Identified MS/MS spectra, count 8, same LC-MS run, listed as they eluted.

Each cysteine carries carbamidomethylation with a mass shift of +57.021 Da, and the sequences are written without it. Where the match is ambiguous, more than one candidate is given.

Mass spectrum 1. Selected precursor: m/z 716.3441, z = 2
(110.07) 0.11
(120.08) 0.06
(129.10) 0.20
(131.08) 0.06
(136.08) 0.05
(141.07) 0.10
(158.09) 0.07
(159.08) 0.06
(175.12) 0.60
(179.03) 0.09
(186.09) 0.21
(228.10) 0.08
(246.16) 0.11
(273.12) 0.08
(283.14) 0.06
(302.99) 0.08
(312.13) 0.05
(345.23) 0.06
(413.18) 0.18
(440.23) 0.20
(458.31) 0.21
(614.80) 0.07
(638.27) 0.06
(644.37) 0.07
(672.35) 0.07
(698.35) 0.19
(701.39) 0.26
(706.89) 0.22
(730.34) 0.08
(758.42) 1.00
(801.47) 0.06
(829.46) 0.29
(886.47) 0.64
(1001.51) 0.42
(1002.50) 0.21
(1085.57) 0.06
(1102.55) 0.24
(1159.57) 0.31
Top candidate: GGASGTDGAGGADLVAR
Estimated confidence: confident
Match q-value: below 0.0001
Ion assignments:
(110.07) 0.11 [?]
(120.08) 0.06 [?]
(129.10) 0.20 [?]
(131.08) 0.06 [internal AS-CO]
(136.08) 0.05 [?]
(141.07) 0.10 [internal AS-H2O]
(158.09) 0.07 [a3]
(159.08) 0.06 [internal AS]
(175.12) 0.60 [y1]
(179.03) 0.09 [?]
(186.09) 0.21 [b3]
(228.10) 0.08 [?]
(246.16) 0.11 [y2]
(273.12) 0.08 [b4]
(283.14) 0.06 [?]
(302.99) 0.08 [?]
(312.13) 0.05 [b5-H2O]
(345.23) 0.06 [y3]
(413.18) 0.18 [b6-H2O]
(440.23) 0.20 [?]
(458.31) 0.21 [y4]
(614.80) 0.07 [y14-H2O²⁺]
(638.27) 0.06 [?]
(644.37) 0.07 [y6]
(672.35) 0.07 [?]
(698.35) 0.19 [?]
(701.39) 0.26 [y7]
(706.89) 0.22 [?]
(730.34) 0.08 [?]
(758.42) 1.00 [y8]
(801.47) 0.06 [?]
(829.46) 0.29 [y9]
(886.47) 0.64 [y10]
(1001.51) 0.42 [y11]
(1002.50) 0.21 [?]
(1085.57) 0.06 [?]
(1102.55) 0.24 [y12]
(1159.57) 0.31 [y13]

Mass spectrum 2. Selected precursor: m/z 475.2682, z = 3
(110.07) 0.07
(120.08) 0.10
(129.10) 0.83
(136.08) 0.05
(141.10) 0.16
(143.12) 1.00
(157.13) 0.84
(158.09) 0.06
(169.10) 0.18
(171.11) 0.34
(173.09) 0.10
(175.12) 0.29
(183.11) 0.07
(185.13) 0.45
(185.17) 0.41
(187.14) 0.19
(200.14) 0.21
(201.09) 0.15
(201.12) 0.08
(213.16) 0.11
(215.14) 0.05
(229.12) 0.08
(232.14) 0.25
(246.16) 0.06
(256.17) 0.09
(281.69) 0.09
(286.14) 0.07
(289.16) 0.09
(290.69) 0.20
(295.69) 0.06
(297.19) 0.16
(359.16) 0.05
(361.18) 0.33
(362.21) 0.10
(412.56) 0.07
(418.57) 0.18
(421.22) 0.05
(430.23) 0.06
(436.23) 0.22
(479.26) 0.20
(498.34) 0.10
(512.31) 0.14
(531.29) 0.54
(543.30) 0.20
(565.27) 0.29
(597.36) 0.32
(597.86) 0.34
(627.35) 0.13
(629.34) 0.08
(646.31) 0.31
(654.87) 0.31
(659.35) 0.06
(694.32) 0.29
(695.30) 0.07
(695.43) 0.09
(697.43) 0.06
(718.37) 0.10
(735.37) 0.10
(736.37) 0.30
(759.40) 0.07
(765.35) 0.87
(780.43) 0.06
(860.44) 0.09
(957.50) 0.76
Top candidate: AVPAKPTLDGIEGR
Estimated confidence: confident
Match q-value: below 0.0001
Ion assignments:
(110.07) 0.07 [?]
(120.08) 0.10 [?]
(129.10) 0.83 [?]
(136.08) 0.05 [?]
(141.10) 0.16 [?]
(143.12) 1.00 [a2]
(157.13) 0.84 [?]
(158.09) 0.06 [y1-NH3]
(169.10) 0.18 [?]
(171.11) 0.34 [b2]
(173.09) 0.10 [?]
(175.12) 0.29 [y1]
(183.11) 0.07 [?]
(185.13) 0.45 [?]
(185.17) 0.41 [?]
(187.14) 0.19 [?]
(200.14) 0.21 [?]
(201.09) 0.15 [?]
(201.12) 0.08 [?]
(213.16) 0.11 [?]
(215.14) 0.05 [?]
(229.12) 0.08 [?]
(232.14) 0.25 [y2]
(246.16) 0.06 [?]
(256.17) 0.09 [?]
(281.69) 0.09 [?]
(286.14) 0.07 [internal LDG]
(289.16) 0.09 [?]
(290.69) 0.20 [?]
(295.69) 0.06 [?]
(297.19) 0.16 [internal PAK]
(359.16) 0.05 [?]
(361.18) 0.33 [y3]
(362.21) 0.10 [?]
(412.56) 0.07 [?]
(418.57) 0.18 [y12³⁺]
(421.22) 0.05 [?]
(430.23) 0.06 [?]
(436.23) 0.22 [?]
(479.26) 0.20 [y9²⁺]
(498.34) 0.10 [?]
(512.31) 0.14 [?]
(531.29) 0.54 [y5]
(543.30) 0.20 [y10²⁺]
(565.27) 0.29 [?]
(597.36) 0.32 [?]
(597.86) 0.34 [?]
(627.35) 0.13 [y12²⁺]
(629.34) 0.08 [?]
(646.31) 0.31 [y6]
(654.87) 0.31 [?]
(659.35) 0.06 [?]
(694.32) 0.29 [?]
(695.30) 0.07 [?]
(695.43) 0.09 [?]
(697.43) 0.06 [?]
(718.37) 0.10 [?]
(735.37) 0.10 [?]
(736.37) 0.30 [?]
(759.40) 0.07 [y7]
(765.35) 0.87 [?]
(780.43) 0.06 [?]
(860.44) 0.09 [y8]
(957.50) 0.76 [y9]
Another precursor seems to contribute: ALAEEFGGR/2 at m/z 475.24, with b2 185.13, b3 256.17, y3 289.16, y4 436.23, y5 565.27, y6 694.32, y7 765.35

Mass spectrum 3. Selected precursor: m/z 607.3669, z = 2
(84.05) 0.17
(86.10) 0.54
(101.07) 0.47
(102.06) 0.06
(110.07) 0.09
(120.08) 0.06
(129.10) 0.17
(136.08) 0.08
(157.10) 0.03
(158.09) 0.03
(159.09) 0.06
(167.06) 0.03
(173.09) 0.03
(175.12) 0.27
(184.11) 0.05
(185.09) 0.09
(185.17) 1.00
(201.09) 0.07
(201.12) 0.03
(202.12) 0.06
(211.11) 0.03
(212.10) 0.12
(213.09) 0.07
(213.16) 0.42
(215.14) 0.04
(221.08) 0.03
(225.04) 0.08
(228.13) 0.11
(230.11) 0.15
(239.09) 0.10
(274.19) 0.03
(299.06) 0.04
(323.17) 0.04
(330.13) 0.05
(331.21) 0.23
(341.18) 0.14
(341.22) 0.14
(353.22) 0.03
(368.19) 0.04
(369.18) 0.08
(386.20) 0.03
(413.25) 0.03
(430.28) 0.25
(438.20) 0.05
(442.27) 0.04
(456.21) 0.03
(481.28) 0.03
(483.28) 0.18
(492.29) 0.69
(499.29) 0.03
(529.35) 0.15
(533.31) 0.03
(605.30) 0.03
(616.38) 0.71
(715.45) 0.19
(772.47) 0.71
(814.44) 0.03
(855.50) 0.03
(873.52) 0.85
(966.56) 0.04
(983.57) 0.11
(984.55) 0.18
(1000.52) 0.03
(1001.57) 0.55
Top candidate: LVQTGVSVVGVR
Estimated confidence: confident
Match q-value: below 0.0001
Ion assignments:
(84.05) 0.17 [Imm-Q-NH3]
(86.10) 0.54 [Imm-L/I]
(101.07) 0.47 [Imm-Q]
(102.06) 0.06 [?]
(110.07) 0.09 [?]
(120.08) 0.06 [?]
(129.10) 0.17 [internal GV-CO]
(136.08) 0.08 [?]
(157.10) 0.03 [internal GV]
(158.09) 0.03 [y1-NH3]
(159.09) 0.06 [?]
(167.06) 0.03 [?]
(173.09) 0.03 [?]
(175.12) 0.27 [y1]
(184.11) 0.05 [?]
(185.09) 0.09 [?]
(185.17) 1.00 [a2]
(201.09) 0.07 [?]
(201.12) 0.03 [?]
(202.12) 0.06 [internal QT-CO]
(211.11) 0.03 [?]
(212.10) 0.12 [internal QT-H2O]
(213.09) 0.07 [?]
(213.16) 0.42 [b2]
(215.14) 0.04 [?]
(221.08) 0.03 [?]
(225.04) 0.08 [?]
(228.13) 0.11 [internal VQ]
(230.11) 0.15 [internal QT]
(239.09) 0.10 [?]
(274.19) 0.03 [y2]
(299.06) 0.04 [?]
(323.17) 0.04 [?]
(330.13) 0.05 [?]
(331.21) 0.23 [y3]
(341.18) 0.14 [?]
(341.22) 0.14 [b3]
(353.22) 0.03 [?]
(368.19) 0.04 [?]
(369.18) 0.08 [?]
(386.20) 0.03 [internal VQTG]
(413.25) 0.03 [y4-NH3]
(430.28) 0.25 [y4]
(438.20) 0.05 [?]
(442.27) 0.04 [b4]
(456.21) 0.03 [?]
(481.28) 0.03 [b5-H2O]
(483.28) 0.18 [?]
(492.29) 0.69 [y10-H2O²⁺]
(499.29) 0.03 [b5]
(529.35) 0.15 [y5]
(533.31) 0.03 [?]
(605.30) 0.03 [?]
(616.38) 0.71 [y6]
(715.45) 0.19 [y7]
(772.47) 0.71 [y8]
(814.44) 0.03 [?]
(855.50) 0.03 [y9-H2O]
(873.52) 0.85 [y9]
(966.56) 0.04 [?]
(983.57) 0.11 [y10-H2O]
(984.55) 0.18 [y10-NH3]
(1000.52) 0.03 [?]
(1001.57) 0.55 [y10]

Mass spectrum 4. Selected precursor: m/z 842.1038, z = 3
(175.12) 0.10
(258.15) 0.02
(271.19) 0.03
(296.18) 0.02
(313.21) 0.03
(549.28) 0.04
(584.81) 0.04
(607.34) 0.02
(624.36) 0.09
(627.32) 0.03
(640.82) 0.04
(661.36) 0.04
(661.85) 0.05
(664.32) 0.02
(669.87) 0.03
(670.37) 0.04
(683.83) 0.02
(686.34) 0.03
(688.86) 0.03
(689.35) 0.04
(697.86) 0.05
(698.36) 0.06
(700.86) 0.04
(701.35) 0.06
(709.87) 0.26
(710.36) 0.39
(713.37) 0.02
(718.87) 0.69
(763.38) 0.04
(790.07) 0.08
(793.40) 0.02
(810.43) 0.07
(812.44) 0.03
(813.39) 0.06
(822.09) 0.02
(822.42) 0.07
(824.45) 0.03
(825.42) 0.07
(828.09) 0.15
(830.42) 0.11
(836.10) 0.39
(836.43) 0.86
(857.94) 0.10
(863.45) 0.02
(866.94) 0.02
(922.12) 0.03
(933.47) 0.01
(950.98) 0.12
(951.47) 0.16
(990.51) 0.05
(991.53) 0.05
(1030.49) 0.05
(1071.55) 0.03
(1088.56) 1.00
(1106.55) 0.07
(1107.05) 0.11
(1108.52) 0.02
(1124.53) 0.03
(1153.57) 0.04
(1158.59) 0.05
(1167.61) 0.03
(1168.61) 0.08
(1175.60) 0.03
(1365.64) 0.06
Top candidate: RRPVDADRAAAAADPQAFWAAAAR
Estimated confidence: probable
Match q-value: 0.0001
Ion assignments:
(175.12) 0.10 [y1]
(258.15) 0.02 [?]
(271.19) 0.03 [?]
(296.18) 0.02 [b2-NH3]
(313.21) 0.03 [b2]
(549.28) 0.04 [?]
(584.81) 0.04 [?]
(607.34) 0.02 [b5-NH3]
(624.36) 0.09 [b5]
(627.32) 0.03 [?]
(640.82) 0.04 [?]
(661.36) 0.04 [b13²⁺]
(661.85) 0.05 [?]
(664.32) 0.02 [?]
(669.87) 0.03 [?]
(670.37) 0.04 [?]
(683.83) 0.02 [?]
(686.34) 0.03 [?]
(688.86) 0.03 [?]
(689.35) 0.04 [?]
(697.86) 0.05 [?]
(698.36) 0.06 [?]
(700.86) 0.04 [?]
(701.35) 0.06 [?]
(709.87) 0.26 [b14-H2O²⁺]
(710.36) 0.39 [b14-NH3²⁺]
(713.37) 0.02 [?]
(718.87) 0.69 [b14²⁺]
(763.38) 0.04 [?]
(790.07) 0.08 [y23³⁺]
(793.40) 0.02 [b7-NH3]
(810.43) 0.07 [b7]
(812.44) 0.03 [?]
(813.39) 0.06 [?]
(822.09) 0.02 [?]
(822.42) 0.07 [b16-H2O²⁺]
(824.45) 0.03 [?]
(825.42) 0.07 [?]
(828.09) 0.15 [?]
(830.42) 0.11 [?]
(836.10) 0.39 [parent-H2O³⁺]
(836.43) 0.86 [parent-NH3³⁺]
(857.94) 0.10 [y17²⁺]
(863.45) 0.02 [y8]
(866.94) 0.02 [b17²⁺]
(922.12) 0.03 [?]
(933.47) 0.01 [?]
(950.98) 0.12 [y19²⁺]
(951.47) 0.16 [y19²⁺ iso1]
(990.51) 0.05 [?]
(991.53) 0.05 [?]
(1030.49) 0.05 [?]
(1071.55) 0.03 [y10-NH3]
(1088.56) 1.00 [y10]
(1106.55) 0.07 [y22²⁺]
(1107.05) 0.11 [y22²⁺ iso1]
(1108.52) 0.02 [?]
(1124.53) 0.03 [?]
(1153.57) 0.04 [?]
(1158.59) 0.05 [?]
(1167.61) 0.03 [?]
(1168.61) 0.08 [?]
(1175.60) 0.03 [b23²⁺]
(1365.64) 0.06 [?]
Another precursor seems to contribute: TRPGIMTGSEKPDYGAVVDICTR/3 at m/z 841.75, with b2 258.15, y4 549.28, y6 763.38, y9 990.51, b10 1030.49, y10 1153.57, b11 1158.59, y12 1365.64

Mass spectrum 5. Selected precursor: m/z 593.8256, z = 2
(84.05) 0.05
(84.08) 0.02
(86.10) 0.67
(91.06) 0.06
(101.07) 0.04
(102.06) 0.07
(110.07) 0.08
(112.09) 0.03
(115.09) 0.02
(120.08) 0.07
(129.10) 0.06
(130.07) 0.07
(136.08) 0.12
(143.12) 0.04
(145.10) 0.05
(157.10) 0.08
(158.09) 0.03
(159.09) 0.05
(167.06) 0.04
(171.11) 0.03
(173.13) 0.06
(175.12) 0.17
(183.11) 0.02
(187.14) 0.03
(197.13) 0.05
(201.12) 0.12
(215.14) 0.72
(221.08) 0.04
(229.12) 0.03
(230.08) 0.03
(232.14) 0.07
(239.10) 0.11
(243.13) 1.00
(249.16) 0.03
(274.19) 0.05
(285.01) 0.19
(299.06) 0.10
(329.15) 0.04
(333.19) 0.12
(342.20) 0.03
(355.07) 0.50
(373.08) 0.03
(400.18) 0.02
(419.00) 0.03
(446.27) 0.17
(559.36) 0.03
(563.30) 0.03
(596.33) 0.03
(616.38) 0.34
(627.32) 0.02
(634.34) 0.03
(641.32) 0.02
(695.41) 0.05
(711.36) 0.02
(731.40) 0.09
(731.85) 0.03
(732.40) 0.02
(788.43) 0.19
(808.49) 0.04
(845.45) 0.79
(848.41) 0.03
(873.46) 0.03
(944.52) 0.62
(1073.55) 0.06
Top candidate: LEVGGDGLLTGR
Estimated confidence: confident
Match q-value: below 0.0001
Ion assignments:
(84.05) 0.05 [Imm-E-H2O]
(84.08) 0.02 [?]
(86.10) 0.67 [Imm-L/I]
(91.06) 0.06 [?]
(101.07) 0.04 [?]
(102.06) 0.07 [Imm-E]
(110.07) 0.08 [?]
(112.09) 0.03 [Imm-R-NH3]
(115.09) 0.02 [?]
(120.08) 0.07 [?]
(129.10) 0.06 [internal VG-CO]
(130.07) 0.07 [?]
(136.08) 0.12 [?]
(143.12) 0.04 [internal GL-CO]
(145.10) 0.05 [?]
(157.10) 0.08 [internal VG]
(158.09) 0.03 [y1-NH3]
(159.09) 0.05 [?]
(167.06) 0.04 [?]
(171.11) 0.03 [internal GL]
(173.13) 0.06 [?]
(175.12) 0.17 [y1]
(183.11) 0.02 [?]
(187.14) 0.03 [?]
(197.13) 0.05 [?]
(201.12) 0.12 [internal EV-CO]
(215.14) 0.72 [a2]
(221.08) 0.04 [?]
(229.12) 0.03 [internal EV]
(230.08) 0.03 [internal GGD]
(232.14) 0.07 [y2]
(239.10) 0.11 [?]
(243.13) 1.00 [b2]
(249.16) 0.03 [?]
(274.19) 0.05 [?]
(285.01) 0.19 [?]
(299.06) 0.10 [?]
(329.15) 0.04 [internal VGGD]
(333.19) 0.12 [y3]
(342.20) 0.03 [b3]
(355.07) 0.50 [?]
(373.08) 0.03 [?]
(400.18) 0.02 [?]
(419.00) 0.03 [?]
(446.27) 0.17 [y4]
(559.36) 0.03 [y5]
(563.30) 0.03 [?]
(596.33) 0.03 [?]
(616.38) 0.34 [y6]
(627.32) 0.02 [?]
(634.34) 0.03 [?]
(641.32) 0.02 [?]
(695.41) 0.05 [?]
(711.36) 0.02 [?]
(731.40) 0.09 [y7]
(731.85) 0.03 [?]
(732.40) 0.02 [?]
(788.43) 0.19 [y8]
(808.49) 0.04 [?]
(845.45) 0.79 [y9]
(848.41) 0.03 [?]
(873.46) 0.03 [?]
(944.52) 0.62 [y10]
(1073.55) 0.06 [y11]

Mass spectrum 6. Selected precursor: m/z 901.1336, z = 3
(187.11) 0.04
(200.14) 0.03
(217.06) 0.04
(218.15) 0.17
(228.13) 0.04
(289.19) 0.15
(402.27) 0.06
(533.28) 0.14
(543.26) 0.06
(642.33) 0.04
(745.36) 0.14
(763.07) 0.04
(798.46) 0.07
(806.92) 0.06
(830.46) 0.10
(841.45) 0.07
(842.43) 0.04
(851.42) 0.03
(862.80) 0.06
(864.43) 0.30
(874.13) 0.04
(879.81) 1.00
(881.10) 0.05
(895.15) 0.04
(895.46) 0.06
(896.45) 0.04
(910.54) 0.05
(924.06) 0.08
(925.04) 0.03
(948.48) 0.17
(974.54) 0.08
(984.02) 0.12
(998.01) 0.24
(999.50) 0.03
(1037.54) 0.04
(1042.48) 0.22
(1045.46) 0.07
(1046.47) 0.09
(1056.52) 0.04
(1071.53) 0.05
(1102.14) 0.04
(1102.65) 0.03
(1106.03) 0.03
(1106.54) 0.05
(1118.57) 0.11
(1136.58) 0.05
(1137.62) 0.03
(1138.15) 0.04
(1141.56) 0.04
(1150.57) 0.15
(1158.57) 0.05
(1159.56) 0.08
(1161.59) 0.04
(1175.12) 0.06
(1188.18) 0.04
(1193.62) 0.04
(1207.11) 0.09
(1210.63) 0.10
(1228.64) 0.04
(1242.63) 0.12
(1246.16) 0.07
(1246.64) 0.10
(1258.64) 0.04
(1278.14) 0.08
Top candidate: DVAEGRELGDVTTLRDPAVM[Oxidation]SALAAK
Estimated confidence: probable
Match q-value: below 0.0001
Ion assignments:
(187.11) 0.04 [a2]
(200.14) 0.03 [y2-H2O]
(217.06) 0.04 [?]
(218.15) 0.17 [y2]
(228.13) 0.04 [?]
(289.19) 0.15 [y3]
(402.27) 0.06 [y4]
(533.28) 0.14 [?]
(543.26) 0.06 [?]
(642.33) 0.04 [?]
(745.36) 0.14 [?]
(763.07) 0.04 [?]
(798.46) 0.07 [y16-CH4SO²⁺]
(806.92) 0.06 [b15²⁺]
(830.46) 0.10 [y16²⁺]
(841.45) 0.07 [?]
(842.43) 0.04 [?]
(851.42) 0.03 [?]
(862.80) 0.06 [y25³⁺]
(864.43) 0.30 [b16²⁺]
(874.13) 0.04 [?]
(879.81) 1.00 [parent-CH4SO³⁺]
(881.10) 0.05 [?]
(895.15) 0.04 [?]
(895.46) 0.06 [parent-NH3³⁺]
(896.45) 0.04 [?]
(910.54) 0.05 [y10-CH4SO]
(924.06) 0.08 [?]
(925.04) 0.03 [?]
(948.48) 0.17 [b18²⁺]
(974.54) 0.08 [y10]
(984.02) 0.12 [?]
(998.01) 0.24 [b19²⁺]
(999.50) 0.03 [?]
(1037.54) 0.04 [y20²⁺]
(1042.48) 0.22 [b10]
(1045.46) 0.07 [?]
(1046.47) 0.09 [?]
(1056.52) 0.04 [?]
(1071.53) 0.05 [b20²⁺]
(1102.14) 0.04 [?]
(1102.65) 0.03 [?]
(1106.03) 0.03 [b21-H2O²⁺]
(1106.54) 0.05 [b21-NH3²⁺]
(1118.57) 0.11 [?]
(1136.58) 0.05 [?]
(1137.62) 0.03 [?]
(1138.15) 0.04 [?]
(1141.56) 0.04 [b11]
(1150.57) 0.15 [b22²⁺]
(1158.57) 0.05 [?]
(1159.56) 0.08 [?]
(1161.59) 0.04 [?]
(1175.12) 0.06 [?]
(1188.18) 0.04 [?]
(1193.62) 0.04 [?]
(1207.11) 0.09 [b23²⁺]
(1210.63) 0.10 [?]
(1228.64) 0.04 [y12-NH3]
(1242.63) 0.12 [b24²⁺]
(1246.16) 0.07 [?]
(1246.64) 0.10 [?]
(1258.64) 0.04 [?]
(1278.14) 0.08 [b25²⁺]

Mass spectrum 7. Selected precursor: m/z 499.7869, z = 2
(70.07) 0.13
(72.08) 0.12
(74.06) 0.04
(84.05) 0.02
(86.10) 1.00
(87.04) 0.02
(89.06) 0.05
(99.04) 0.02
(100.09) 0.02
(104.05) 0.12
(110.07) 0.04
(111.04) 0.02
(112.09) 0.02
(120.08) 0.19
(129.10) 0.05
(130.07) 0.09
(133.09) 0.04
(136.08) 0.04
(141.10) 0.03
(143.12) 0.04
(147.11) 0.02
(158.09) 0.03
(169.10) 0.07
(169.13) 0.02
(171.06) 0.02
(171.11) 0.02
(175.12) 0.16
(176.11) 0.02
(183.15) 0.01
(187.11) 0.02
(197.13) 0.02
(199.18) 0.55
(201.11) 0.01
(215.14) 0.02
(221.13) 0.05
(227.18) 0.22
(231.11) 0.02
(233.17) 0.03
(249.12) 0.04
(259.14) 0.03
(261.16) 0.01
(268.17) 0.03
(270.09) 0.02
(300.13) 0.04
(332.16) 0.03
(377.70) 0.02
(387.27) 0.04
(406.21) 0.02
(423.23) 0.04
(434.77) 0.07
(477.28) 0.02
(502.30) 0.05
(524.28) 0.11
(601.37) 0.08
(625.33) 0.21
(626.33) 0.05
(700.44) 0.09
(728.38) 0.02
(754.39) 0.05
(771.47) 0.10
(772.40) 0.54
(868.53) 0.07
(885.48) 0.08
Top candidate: ILFTTFTR
Estimated confidence: confident
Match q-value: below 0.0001
Ion assignments:
(70.07) 0.13 [?]
(72.08) 0.12 [?]
(74.06) 0.04 [Imm-T]
(84.05) 0.02 [?]
(86.10) 1.00 [Imm-L/I]
(87.04) 0.02 [?]
(89.06) 0.05 [?]
(99.04) 0.02 [?]
(100.09) 0.02 [?]
(104.05) 0.12 [?]
(110.07) 0.04 [?]
(111.04) 0.02 [?]
(112.09) 0.02 [Imm-R-NH3]
(120.08) 0.19 [Imm-F]
(129.10) 0.05 [?]
(130.07) 0.09 [?]
(133.09) 0.04 [?]
(136.08) 0.04 [?]
(141.10) 0.03 [?]
(143.12) 0.04 [?]
(147.11) 0.02 [?]
(158.09) 0.03 [y1-NH3]
(169.10) 0.07 [?]
(169.13) 0.02 [?]
(171.06) 0.02 [?]
(171.11) 0.02 [?]
(175.12) 0.16 [y1]
(176.11) 0.02 [?]
(183.15) 0.01 [?]
(187.11) 0.02 [?]
(197.13) 0.02 [?]
(199.18) 0.55 [a2]
(201.11) 0.01 [?]
(215.14) 0.02 [?]
(221.13) 0.05 [internal FT-CO]
(227.18) 0.22 [b2]
(231.11) 0.02 [internal FT-H2O]
(233.17) 0.03 [internal LF-CO]
(249.12) 0.04 [internal FT]
(259.14) 0.03 [y2-NH3]
(261.16) 0.01 [internal LF]
(268.17) 0.03 [?]
(270.09) 0.02 [?]
(300.13) 0.04 [?]
(332.16) 0.03 [?]
(377.70) 0.02 [y6-H2O²⁺]
(387.27) 0.04 [?]
(406.21) 0.02 [y3-NH3]
(423.23) 0.04 [y3]
(434.77) 0.07 [?]
(477.28) 0.02 [?]
(502.30) 0.05 [?]
(524.28) 0.11 [y4]
(601.37) 0.08 [?]
(625.33) 0.21 [y5]
(626.33) 0.05 [?]
(700.44) 0.09 [?]
(728.38) 0.02 [?]
(754.39) 0.05 [y6-H2O]
(771.47) 0.10 [?]
(772.40) 0.54 [y6]
(868.53) 0.07 [?]
(885.48) 0.08 [y7]
Another precursor seems to contribute: MPAVVDLVR/2 at m/z 500.29, with y3 387.27, y4 502.30, y5 601.37, y6 700.44, y7 771.47, y8 868.53

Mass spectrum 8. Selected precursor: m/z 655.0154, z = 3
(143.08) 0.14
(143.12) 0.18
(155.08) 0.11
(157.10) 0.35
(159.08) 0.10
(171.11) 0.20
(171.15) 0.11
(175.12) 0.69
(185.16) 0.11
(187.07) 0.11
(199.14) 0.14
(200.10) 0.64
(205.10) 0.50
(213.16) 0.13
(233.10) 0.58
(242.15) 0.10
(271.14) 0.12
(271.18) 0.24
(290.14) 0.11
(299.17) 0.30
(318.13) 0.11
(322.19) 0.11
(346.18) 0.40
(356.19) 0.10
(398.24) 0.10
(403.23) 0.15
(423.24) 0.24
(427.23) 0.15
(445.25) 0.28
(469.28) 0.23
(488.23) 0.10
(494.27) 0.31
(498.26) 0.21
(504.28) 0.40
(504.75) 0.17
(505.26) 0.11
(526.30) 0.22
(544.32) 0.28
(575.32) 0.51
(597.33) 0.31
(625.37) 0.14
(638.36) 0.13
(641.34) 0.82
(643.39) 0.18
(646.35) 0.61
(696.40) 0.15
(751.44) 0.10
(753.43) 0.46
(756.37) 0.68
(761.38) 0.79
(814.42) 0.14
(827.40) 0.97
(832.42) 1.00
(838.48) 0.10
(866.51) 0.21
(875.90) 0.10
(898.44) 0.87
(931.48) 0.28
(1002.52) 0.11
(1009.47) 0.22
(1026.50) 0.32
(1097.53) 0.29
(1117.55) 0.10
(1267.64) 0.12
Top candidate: AAGVQAVVGIAQAADFATFR
Estimated confidence: confident
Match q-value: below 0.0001
Ion assignments:
(143.08) 0.14 [b2]
(143.12) 0.18 [internal AV-CO]
(155.08) 0.11 [?]
(157.10) 0.35 [internal GV]
(159.08) 0.10 [internal AD-CO]
(171.11) 0.20 [internal AV]
(171.15) 0.11 [internal VV-CO]
(175.12) 0.69 [y1]
(185.16) 0.11 [?]
(187.07) 0.11 [internal AD]
(199.14) 0.14 [internal VV]
(200.10) 0.64 [b3]
(205.10) 0.50 [?]
(213.16) 0.13 [?]
(233.10) 0.58 [?]
(242.15) 0.10 [internal GIA]
(271.14) 0.12 [internal AQA]
(271.18) 0.24 [a4]
(290.14) 0.11 [?]
(299.17) 0.30 [b4]
(318.13) 0.11 [?]
(322.19) 0.11 [y2]
(346.18) 0.40 [?]
(356.19) 0.10 [internal AGVQ]
(398.24) 0.10 [internal VQAV]
(403.23) 0.15 [?]
(423.24) 0.24 [y3]
(427.23) 0.15 [b5]
(445.25) 0.28 [?]
(469.28) 0.23 [?]
(488.23) 0.10 [?]
(494.27) 0.31 [y4]
(498.26) 0.21 [b6]
(504.28) 0.40 [?]
(504.75) 0.17 [y9-H2O²⁺]
(505.26) 0.11 [?]
(526.30) 0.22 [?]
(544.32) 0.28 [?]
(575.32) 0.51 [?]
(597.33) 0.31 [b7]
(625.37) 0.14 [?]
(638.36) 0.13 [?]
(641.34) 0.82 [y5]
(643.39) 0.18 [?]
(646.35) 0.61 [?]
(696.40) 0.15 [b8]
(751.44) 0.10 [?]
(753.43) 0.46 [b9]
(756.37) 0.68 [y6]
(761.38) 0.79 [?]
(814.42) 0.14 [?]
(827.40) 0.97 [y7]
(832.42) 1.00 [?]
(838.48) 0.10 [?]
(866.51) 0.21 [b10]
(875.90) 0.10 [?]
(898.44) 0.87 [y8]
(931.48) 0.28 [?]
(1002.52) 0.11 [?]
(1009.47) 0.22 [y9-NH3]
(1026.50) 0.32 [y9]
(1097.53) 0.29 [y10]
(1117.55) 0.10 [?]
(1267.64) 0.12 [y12]

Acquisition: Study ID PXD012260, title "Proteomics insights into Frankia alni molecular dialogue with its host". The sample derives from Frankia alni ACN14a. Recorded for this sample: strain: ACN14a. Digestion protease: trypsin. The mass spectrometer was Q Exactive.